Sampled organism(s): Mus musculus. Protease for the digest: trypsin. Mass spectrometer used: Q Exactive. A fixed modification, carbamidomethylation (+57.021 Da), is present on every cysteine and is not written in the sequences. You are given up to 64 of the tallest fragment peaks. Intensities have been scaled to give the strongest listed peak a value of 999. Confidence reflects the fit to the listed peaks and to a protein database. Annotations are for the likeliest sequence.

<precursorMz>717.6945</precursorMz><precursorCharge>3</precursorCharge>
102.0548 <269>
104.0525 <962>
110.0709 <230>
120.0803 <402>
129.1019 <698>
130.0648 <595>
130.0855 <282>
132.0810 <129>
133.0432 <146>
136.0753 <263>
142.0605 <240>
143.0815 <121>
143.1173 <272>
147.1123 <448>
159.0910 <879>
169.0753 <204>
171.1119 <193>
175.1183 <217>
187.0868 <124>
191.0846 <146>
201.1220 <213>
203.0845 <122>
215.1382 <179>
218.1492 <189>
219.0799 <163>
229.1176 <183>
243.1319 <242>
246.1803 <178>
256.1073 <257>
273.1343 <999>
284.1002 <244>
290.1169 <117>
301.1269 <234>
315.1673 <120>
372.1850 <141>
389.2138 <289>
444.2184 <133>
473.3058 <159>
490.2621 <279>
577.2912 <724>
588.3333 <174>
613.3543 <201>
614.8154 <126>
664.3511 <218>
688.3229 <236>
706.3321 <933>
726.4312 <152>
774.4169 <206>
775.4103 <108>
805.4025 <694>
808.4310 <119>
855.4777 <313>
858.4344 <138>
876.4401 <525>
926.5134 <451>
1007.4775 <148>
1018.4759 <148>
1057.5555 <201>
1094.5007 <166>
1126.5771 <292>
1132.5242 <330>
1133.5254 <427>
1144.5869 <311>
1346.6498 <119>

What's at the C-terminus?
Residue: lysine (K).

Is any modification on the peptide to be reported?
The answer is no.

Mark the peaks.
* 147.11 = y1 +K
* 218.15 = y2 +A
* 389.21 = y4 +GN
* 490.26 = y5 +T
* 577.29 = y6 +S
* 706.33 = y7 +E
* 805.40 = y8 +V
* 876.44 = y9 +A
* 1007.48 = y10 +M
* 1094.50 = y11 +S
* 613.35 = b5
* 726.43 = b6 +L
* 855.48 = b7 +E
* 926.51 = b8 +A
* 1057.56 = b9 +M
* 1144.59 = b10 +S
* 1346.65 = b12 +MA
* 129.10 = y1-H2O
* 130.09 = y1-NH3
* 201.12 = y2-NH3
* 315.17 = y3-NH3
* 372.19 = y4-NH3
* 688.32 = y7-H2O
* 858.43 = y9-H2O
* 1126.58 = b10-H2O
* 143.12 = internal AV-CO
* 171.11 = internal AV
* 191.08 = internal MS-CO
* 203.08 = internal AM
* 215.14 = internal EL-CO
* 219.08 = internal MS
* 229.12 = internal VE
* 243.13 = internal EL
* 290.12 = internal AMS
* 102.05 = imm E
* 104.05 = imm M

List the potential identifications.
1. KELLELEAMSMAVESTGNAK (confidence 0.99)